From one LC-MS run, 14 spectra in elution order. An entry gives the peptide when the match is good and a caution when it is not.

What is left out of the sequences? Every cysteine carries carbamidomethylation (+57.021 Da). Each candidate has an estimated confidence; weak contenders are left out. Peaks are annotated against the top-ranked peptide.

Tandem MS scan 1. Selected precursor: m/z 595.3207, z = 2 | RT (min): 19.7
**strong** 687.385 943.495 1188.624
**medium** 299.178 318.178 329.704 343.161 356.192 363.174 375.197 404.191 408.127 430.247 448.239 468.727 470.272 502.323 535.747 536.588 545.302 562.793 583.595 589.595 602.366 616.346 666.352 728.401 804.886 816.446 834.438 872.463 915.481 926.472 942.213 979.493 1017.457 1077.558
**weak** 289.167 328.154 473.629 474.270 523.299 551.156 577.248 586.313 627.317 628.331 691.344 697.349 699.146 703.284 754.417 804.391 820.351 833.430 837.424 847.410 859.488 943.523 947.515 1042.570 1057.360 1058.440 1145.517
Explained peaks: 474.270 = y4; 545.302 = y5 +A; 616.346 = y6 +A; 687.385 = y7 +A; 872.463 = y9 +GQ; 943.495 = y10 +A; 1042.570 = y11 +V; 318.178 = b3 +FVA; 375.197 = b4 +G; 926.472 = y10-NH3; 627.317 = b7-H2O; 586.313 = precursor-H2O++; 356.192 = internal VAGQ
Top candidate: FVAGQAAAVAER
ID confidence: secure
Next best: nothing close
Monoisotopic mass: 1188.6251 Da | Backbone bonds with an ion: 8 of 11 | From protein: Uncharacterized protein (CHLRE_02g145850v5, A8J0X0) | Protein's organism: Chlamydomonas reinhardtii

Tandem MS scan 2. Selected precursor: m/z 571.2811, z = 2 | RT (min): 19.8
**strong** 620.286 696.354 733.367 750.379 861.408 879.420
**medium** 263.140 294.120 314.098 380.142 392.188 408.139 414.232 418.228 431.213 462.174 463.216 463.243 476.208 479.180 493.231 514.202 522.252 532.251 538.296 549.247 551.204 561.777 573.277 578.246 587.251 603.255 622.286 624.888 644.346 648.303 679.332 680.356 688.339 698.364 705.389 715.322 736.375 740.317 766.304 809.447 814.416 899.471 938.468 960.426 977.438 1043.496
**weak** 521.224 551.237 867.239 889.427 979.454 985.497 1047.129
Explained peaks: 418.228 = y4; 679.332 = y6 +FN; 750.379 = y7 +A; 879.420 = y8 +E; 263.140 = b2 +VY; 392.188 = b3 +E; 463.216 = b4 +A; 861.408 = y8-H2O; 431.213 = y8-H2O++; 977.438 = b9-H2O
Top candidate: VYEAFNPSSK
ID confidence: probable
Next best: nothing close
Monoisotopic mass: 1140.5451 Da | Backbone bonds with an ion: 4 of 9 | From protein: Uncharacterized protein (CHLRE_17g721300v5, A8J6F2) | Protein's organism: Chlamydomonas reinhardtii
Likely also present: YDEIANEMR (2+, m/z 570.75): 408.139 = b3; 521.224 = b4; 549.247 = y4; 620.286 = y5; 733.367 = y6

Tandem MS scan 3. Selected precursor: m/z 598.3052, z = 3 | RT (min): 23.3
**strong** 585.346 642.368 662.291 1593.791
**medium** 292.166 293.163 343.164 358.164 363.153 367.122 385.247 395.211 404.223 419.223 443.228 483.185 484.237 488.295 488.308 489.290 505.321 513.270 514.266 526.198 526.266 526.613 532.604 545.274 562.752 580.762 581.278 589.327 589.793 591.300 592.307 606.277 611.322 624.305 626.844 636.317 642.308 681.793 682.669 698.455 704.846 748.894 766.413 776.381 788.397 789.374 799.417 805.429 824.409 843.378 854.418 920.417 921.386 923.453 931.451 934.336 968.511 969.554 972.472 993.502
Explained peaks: 488.295 = y4; 585.346 = y5 +P; 642.368 = y6 +G; 805.429 = y7 +Y; 1593.791 = y15; 788.397 = y7-NH3; 704.846 = y13-NH3++; 824.409 = y16-NH3++; 592.307 = precursor-H2O+++; 513.270 = internal PASSGI
Top candidate: QAPASSGIEFYGPNRAK
ID confidence: probable
Next best: nothing close
Monoisotopic mass: 1791.8904 Da | Backbone bonds with an ion: 5 of 16 | From protein: Chlorophyll a-b binding protein, chloroplastic (LhcII-1.3, Q93WL4) | Protein's organism: Chlamydomonas reinhardtii

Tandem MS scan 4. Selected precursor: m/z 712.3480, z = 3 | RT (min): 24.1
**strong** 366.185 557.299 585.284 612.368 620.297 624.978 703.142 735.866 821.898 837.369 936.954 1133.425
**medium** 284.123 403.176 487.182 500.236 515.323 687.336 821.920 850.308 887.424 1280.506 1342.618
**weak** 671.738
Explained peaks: 515.323 = y5; 612.368 = y6 +P; 557.299 = y10++; 687.336 = y12++ +ME; 735.866 = y13++ +P; 821.898 = y15++ +AT; 936.954 = y17++ +TE
Top candidate: VYTEATPMEEDEKPPLTGK
ID confidence: probable
Next best: nothing close
Monoisotopic mass: 2134.0140 Da | Backbone bonds with an ion: 7 of 18

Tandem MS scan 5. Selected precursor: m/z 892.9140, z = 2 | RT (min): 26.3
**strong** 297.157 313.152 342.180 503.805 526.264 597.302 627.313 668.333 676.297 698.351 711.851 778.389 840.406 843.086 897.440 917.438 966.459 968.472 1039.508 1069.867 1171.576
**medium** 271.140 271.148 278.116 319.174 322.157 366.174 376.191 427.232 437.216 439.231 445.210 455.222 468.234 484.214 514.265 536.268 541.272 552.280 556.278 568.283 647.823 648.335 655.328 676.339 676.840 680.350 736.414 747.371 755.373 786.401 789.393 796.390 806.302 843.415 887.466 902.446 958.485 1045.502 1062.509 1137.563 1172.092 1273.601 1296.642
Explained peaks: 319.174 = y3 +SGR; 676.297 = y6 +NNE; 789.393 = y7 +L; 917.438 = y9 +GA; 1045.502 = y10 +Q; 1273.601 = y12 +LD
Top candidate: AYNYLDQGALNNESGR
ID confidence: probable
Next best: nothing close
Monoisotopic mass: 1783.8125 Da | Backbone bonds with an ion: 6 of 15 | From protein: ATP-dependent Clp protease proteolytic subunit (clpP, P42380) | Protein's organism: Chlamydomonas reinhardtii
Likely also present: GAAAAPSAGAATAAPSAGAAAAAGTEGEYTDIPHSQIRR (4+, m/z 891.94): 271.140 = b4; 439.231 = b6; 526.264 = b7; 796.390 = b11; 897.440 = b12; 968.472 = b13; 1039.508 = b14

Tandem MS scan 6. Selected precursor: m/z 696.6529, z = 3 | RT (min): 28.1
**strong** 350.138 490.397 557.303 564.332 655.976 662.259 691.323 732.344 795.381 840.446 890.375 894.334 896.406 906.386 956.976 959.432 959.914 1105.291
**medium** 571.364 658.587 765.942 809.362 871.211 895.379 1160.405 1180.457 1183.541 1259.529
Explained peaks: 557.303 = y5; 906.386 = y8 +SDM[+15.9949]; 809.362 = y15++; 895.379 = y17++ +GD; 959.432 = y19++ +GA
Top candidate: GLGAGDLAHEGGFSDM[+15.9949]PADVR
ID confidence: probable
Next best: nothing close
Monoisotopic mass: 2086.9378 Da | Backbone bonds with an ion: 5 of 20

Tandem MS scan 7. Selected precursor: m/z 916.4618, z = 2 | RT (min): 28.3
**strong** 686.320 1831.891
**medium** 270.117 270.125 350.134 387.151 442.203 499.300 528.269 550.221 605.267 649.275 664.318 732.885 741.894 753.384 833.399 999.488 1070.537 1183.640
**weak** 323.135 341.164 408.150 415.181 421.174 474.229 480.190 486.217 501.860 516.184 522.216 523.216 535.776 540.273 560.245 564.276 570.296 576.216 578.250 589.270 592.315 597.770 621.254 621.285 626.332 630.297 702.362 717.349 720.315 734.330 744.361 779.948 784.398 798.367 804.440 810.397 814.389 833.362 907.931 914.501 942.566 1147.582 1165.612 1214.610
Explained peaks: 270.117 = y3 +GGH; 442.203 = y5 +TA; 589.270 = y6 +F; 686.320 = y7 +P; 814.389 = y8 +Q; 999.488 = y10 +GK; 1070.537 = y11 +A; 535.776 = y11++; 1183.640 = y12 +L; 592.315 = y12++; 741.894 = y15++ +EAV; 350.134 = b3 +AYD; 550.221 = b5 +EA; 649.275 = b6 +V; 833.399 = b8 +LA; 810.397 = b16++; 1165.612 = y12-H2O; 732.885 = y15-H2O++; 744.361 = b7-H2O; 522.216 = a5; 621.285 = a6; 907.931 = precursor-NH3++; 1831.891 = precursor; 415.181 = internal DEAV
Top candidate: AYDEAVLAGKQPFTAGGH
ID confidence: secure
Next best: nothing close
Monoisotopic mass: 1830.8901 Da | Backbone bonds with an ion: 11 of 17 | From protein: Uncharacterized protein (CHLRE_09g402300v5, A8J1J8) | Protein's organism: Chlamydomonas reinhardtii

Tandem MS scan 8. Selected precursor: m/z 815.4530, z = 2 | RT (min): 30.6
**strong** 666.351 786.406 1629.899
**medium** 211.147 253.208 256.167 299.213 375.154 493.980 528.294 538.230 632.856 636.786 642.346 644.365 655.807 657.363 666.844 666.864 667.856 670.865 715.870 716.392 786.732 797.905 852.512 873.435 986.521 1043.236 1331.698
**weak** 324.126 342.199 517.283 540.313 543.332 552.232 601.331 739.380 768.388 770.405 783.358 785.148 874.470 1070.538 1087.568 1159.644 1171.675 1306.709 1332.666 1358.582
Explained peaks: 786.406 = y7; 873.435 = y8 +S; 986.521 = y9 +I; 1087.568 = y10 +T; 1331.698 = y12 +PF; 666.351 = y12++; 715.870 = y13++ +V; 299.213 = b3 +AKV; 543.332 = b5 +PF; 644.365 = b6 +T; 768.388 = y7-H2O; 1070.538 = y10-NH3
Top candidate: AKVPFTISPGSEQIR
ID confidence: probable
Next best: nothing close
Monoisotopic mass: 1628.8886 Da | Backbone bonds with an ion: 6 of 14 | From protein: Aconitate hydratase, mitochondrial (CHLRE_01g042750v5, A0A2K3E7I5) | Protein's organism: Chlamydomonas reinhardtii

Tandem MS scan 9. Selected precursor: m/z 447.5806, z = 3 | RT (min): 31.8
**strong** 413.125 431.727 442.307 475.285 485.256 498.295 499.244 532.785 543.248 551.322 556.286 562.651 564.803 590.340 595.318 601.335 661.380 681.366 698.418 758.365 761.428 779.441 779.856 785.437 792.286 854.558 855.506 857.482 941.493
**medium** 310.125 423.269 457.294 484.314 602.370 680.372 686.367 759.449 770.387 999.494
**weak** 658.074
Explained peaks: 485.256 = y3 +YFR; 556.286 = y4 +A; 770.387 = y6 +DV; 442.307 = b4; 686.367 = b6 +ED; 785.437 = b7 +V
Top candidate: TLKVEDVAYFR
ID confidence: secure
Next best: nothing close
Monoisotopic mass: 1339.7136 Da | Backbone bonds with an ion: 5 of 10 | From protein: Fungal lipase-type domain-containing protein (CHLRE_09g390615v5, A0A2K3DE56) | Protein's organism: Chlamydomonas reinhardtii

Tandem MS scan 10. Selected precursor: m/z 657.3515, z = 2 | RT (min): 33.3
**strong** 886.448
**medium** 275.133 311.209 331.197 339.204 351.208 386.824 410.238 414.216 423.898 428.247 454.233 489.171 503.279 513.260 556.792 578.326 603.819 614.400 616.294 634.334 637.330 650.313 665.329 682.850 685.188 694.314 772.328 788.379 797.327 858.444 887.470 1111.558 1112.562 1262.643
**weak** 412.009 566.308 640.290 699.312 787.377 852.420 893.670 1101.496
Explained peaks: 331.197 = y4; 428.247 = y5 +P; 787.377 = b7; 886.448 = b8 +V; 1111.558 = b11 +PAG; 699.312 = b6-NH3; 603.819 = b12-H2O++; 339.204 = internal AVPA; 1112.562 = b11 iso1
Top candidate: MRAEIDAVPAGIA
ID confidence: probable
Next best: nothing close
Monoisotopic mass: 1312.6809 Da | Backbone bonds with an ion: 4 of 12 | From protein: Clp ATPase C-terminal domain-containing protein (CHLRE_02g143307v5, A0A2K3E4J3) | Protein's organism: Chlamydomonas reinhardtii

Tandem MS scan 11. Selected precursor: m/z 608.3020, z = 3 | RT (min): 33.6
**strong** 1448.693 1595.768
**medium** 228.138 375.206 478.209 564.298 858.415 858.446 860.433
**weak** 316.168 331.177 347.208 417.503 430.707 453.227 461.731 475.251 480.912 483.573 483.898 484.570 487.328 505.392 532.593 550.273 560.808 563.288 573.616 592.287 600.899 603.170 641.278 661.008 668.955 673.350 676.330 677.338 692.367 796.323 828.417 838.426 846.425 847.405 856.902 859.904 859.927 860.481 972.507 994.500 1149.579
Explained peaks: 858.415 = y8; 676.330 = y13++; 1448.693 = y14 +P; 483.573 = y14+++; 1595.768 = y15 +F; 532.593 = y15+++; 228.138 = b2 +NL; 375.206 = b3 +F; 846.425 = y16-NH3++; 347.208 = a3; 478.209 = internal PGGEH
Top candidate: NLFPGGEHLPASPAMER
ID confidence: favoured
Next best: nothing close

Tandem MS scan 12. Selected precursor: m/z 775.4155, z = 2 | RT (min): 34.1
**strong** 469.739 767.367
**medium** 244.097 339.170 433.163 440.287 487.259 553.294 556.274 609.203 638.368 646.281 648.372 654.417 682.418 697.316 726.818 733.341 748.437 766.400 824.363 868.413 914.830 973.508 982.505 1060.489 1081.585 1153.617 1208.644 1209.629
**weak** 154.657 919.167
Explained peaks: 767.367 = y7; 868.413 = y8 +T; 1208.644 = y12; 682.418 = b7; 654.417 = a7; 766.400 = precursor-H2O++
Top candidate: LVEGGLLTPPDDPAR
ID confidence: uncertain
Next best: nothing close

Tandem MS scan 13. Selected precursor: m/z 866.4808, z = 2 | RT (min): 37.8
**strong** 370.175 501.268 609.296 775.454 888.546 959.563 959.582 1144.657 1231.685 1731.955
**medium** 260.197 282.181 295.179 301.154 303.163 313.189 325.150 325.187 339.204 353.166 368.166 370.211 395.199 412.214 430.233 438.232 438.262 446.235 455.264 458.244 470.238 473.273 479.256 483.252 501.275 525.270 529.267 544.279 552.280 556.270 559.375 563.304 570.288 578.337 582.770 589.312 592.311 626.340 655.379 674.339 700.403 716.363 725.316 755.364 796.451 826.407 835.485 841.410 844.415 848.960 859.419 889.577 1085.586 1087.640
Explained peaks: 260.197 = y2 +IK; 559.375 = y5 +SVL; 775.454 = y7 +TD; 888.546 = y8 +I; 959.582 = y9 +A; 1087.640 = y10 +Q; 1144.657 = y11 +G; 1231.685 = y12 +S; 301.154 = b4; 501.268 = b6 +SL; 844.415 = b10; 370.175 = b5-H2O; 483.252 = b6-H2O; 570.288 = b7-H2O; 755.364 = b9-H2O; 826.407 = b10-H2O; 473.273 = a6; 1731.955 = precursor; 313.189 = internal QAI; 370.211 = internal GQAI
Top candidate: AAGTSLSGQAITDSVLIK
ID confidence: secure
Next best: nothing close
Monoisotopic mass: 1730.9414 Da | Backbone bonds with an ion: 9 of 17

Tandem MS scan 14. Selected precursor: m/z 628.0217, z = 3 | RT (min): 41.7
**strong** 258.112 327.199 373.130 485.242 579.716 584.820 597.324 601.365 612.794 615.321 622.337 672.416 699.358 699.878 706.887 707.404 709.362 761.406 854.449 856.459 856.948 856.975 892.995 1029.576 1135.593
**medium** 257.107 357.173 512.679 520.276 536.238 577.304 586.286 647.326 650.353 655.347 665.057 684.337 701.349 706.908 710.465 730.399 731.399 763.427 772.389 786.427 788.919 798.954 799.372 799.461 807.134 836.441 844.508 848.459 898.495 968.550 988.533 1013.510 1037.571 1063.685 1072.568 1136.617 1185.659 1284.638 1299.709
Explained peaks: 672.416 = y6; 1029.576 = y9 +EDI; 1299.709 = y12 +AAQ; 650.353 = y12++; 706.887 = y13++ +L; 763.427 = y14++ +L; 798.954 = y15++ +A; 856.459 = y16++ +D; 357.173 = b4; 707.404 = b8-H2O; 836.441 = b9-NH3; 622.337 = precursor-NH3+++; 799.461 = y15++ iso1
Top candidate: VADALLAAQEDILKANAR
ID confidence: probable
Next best: nothing close
Monoisotopic mass: 1881.0320 Da | Backbone bonds with an ion: 7 of 17 | From protein: glutamate-5-semialdehyde dehydrogenase (CHLRE_03g146527v5, A0A2K3DVH9) | Protein's organism: Chlamydomonas reinhardtii

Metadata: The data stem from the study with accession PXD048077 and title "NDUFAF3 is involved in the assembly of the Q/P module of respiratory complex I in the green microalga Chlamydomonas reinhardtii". The analysed material came from Chlamydomonas reinhardtii. The sample: material: purified mitochondria; extract: immunoprecipitation eluate. Digest: trypsin. Instrument used: Q Exactive.